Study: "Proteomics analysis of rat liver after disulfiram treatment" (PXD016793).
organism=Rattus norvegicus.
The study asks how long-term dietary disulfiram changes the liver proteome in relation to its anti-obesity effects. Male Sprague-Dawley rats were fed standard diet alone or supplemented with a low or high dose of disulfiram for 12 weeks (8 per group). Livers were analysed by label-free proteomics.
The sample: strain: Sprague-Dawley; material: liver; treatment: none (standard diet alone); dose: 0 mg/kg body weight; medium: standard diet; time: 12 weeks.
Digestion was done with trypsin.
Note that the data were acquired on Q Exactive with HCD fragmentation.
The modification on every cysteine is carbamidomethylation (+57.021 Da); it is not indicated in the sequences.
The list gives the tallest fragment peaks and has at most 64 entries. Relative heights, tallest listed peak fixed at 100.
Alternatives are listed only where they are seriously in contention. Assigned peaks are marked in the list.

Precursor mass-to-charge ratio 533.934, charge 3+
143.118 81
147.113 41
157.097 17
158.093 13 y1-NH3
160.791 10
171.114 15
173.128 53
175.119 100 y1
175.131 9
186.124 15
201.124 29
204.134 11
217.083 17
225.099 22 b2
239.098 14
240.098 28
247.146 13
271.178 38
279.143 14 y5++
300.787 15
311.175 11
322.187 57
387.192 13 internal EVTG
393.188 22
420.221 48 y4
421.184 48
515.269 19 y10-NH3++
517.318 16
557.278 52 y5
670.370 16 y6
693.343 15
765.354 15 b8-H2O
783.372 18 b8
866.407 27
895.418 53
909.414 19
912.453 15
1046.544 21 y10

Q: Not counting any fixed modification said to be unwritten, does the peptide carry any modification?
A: Negative.

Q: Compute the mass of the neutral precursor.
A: 1598.780 Da, found by subtracting 1.00728 from the m/z and multiplying the difference by 3.

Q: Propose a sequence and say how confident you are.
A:
- HSEVTGTAFIHGTSR, very strong, 99%